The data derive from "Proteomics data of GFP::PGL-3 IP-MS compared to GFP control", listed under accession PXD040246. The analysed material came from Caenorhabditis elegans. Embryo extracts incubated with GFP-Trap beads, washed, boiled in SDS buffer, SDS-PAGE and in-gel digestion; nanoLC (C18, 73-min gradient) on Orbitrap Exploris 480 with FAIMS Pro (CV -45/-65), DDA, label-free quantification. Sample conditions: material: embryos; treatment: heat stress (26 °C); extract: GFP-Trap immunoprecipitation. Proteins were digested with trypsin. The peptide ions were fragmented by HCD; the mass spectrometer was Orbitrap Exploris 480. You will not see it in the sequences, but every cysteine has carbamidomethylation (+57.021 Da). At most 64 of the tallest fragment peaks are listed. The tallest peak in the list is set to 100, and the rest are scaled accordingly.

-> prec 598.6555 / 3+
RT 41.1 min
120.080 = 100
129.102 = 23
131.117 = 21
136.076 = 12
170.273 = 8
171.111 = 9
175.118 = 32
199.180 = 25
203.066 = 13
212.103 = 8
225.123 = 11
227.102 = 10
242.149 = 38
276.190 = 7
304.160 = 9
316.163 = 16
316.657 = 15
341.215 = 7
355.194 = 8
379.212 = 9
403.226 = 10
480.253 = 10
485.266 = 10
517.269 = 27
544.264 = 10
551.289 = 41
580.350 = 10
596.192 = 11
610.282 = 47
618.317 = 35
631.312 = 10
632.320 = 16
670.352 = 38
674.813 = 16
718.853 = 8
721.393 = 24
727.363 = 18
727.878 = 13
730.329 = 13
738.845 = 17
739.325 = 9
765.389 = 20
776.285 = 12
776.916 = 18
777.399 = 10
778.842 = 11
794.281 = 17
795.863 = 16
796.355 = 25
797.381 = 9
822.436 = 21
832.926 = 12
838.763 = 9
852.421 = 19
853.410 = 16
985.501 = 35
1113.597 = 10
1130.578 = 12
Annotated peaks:
- 120.080: F immonium
- 136.076: Y immonium
- 171.111: GI internal
- 175.118: y1
- 212.103: NP internal
- 225.123: b2-NH3
- 227.102: PE internal
- 242.149: b2
- 341.215: b3
- 355.194: PEK internal
- 379.212: y3
- 480.253: y4
- 551.289: y5
- 670.352: y12++
- 718.853: y13-NH3++
- 721.393: y7
- 727.363: y13++
- 727.878: b14-H2O++
- 776.916: y14++
- 822.436: y8
- 985.501: y9
- 1113.597: y10
- 1130.578: b10
Top candidate: IQVNPEKYTGIATGFR (confidence 0.99)
Chemical formula: C81H128N22O24
Calculated mass: 1792.9472 Da
Precursor error: -1.4 ppm
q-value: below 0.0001
Observed mass: 1792.945 Da
Order taken from the database: I1-Q2, P5-E6, G14-F15